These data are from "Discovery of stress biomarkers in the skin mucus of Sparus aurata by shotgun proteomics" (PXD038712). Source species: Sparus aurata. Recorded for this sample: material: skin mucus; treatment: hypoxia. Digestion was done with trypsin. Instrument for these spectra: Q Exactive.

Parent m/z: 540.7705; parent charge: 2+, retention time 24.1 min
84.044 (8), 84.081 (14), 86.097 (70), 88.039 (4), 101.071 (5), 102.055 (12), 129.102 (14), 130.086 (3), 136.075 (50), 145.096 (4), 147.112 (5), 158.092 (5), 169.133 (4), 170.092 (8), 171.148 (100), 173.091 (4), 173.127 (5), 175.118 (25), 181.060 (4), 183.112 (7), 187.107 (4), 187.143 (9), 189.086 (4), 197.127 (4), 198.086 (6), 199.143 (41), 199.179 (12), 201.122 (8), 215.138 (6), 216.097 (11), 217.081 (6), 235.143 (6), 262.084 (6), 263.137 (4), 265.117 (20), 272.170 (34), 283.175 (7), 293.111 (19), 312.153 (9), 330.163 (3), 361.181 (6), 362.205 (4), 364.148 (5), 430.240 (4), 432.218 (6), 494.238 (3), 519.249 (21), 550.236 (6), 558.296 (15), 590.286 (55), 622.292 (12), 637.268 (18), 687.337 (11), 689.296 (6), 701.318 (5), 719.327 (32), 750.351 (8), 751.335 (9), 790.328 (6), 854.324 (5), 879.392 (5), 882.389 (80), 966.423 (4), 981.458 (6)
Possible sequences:
* VVYEASAGER	0.99
Formula: C46H73N13O17 | Mass error: +1.6 ppm | Explained intensity: 58% | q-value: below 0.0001 | Source protein: Annexin (LOC115592787, A0A671XRZ8) | Protein's organism: Sparus aurata | Neutral mass: 1079.526 Da | Order not shown by the fragments: G8-E9
Explained peaks: y1 at 175.12; y3 at 361.18; y4 at 432.22; y5 at 519.25; y6 at 590.29; y7 at 719.33; y8 at 882.39; y9 at 981.46; b2 at 199.14; b3 at 362.21; y1-NH3 at 158.09; y7-H2O at 701.32; a2 at 171.15; internal-SAG-H2O at 198.09; internal-SAG at 216.10; internal-VY-CO at 235.14; internal-VY at 263.14; internal-YE-CO at 265.12; internal-YE at 293.11; internal-YEA at 364.15; Imm-E-H2O at 84.04; Imm-E at 102.06; Imm-Y at 136.08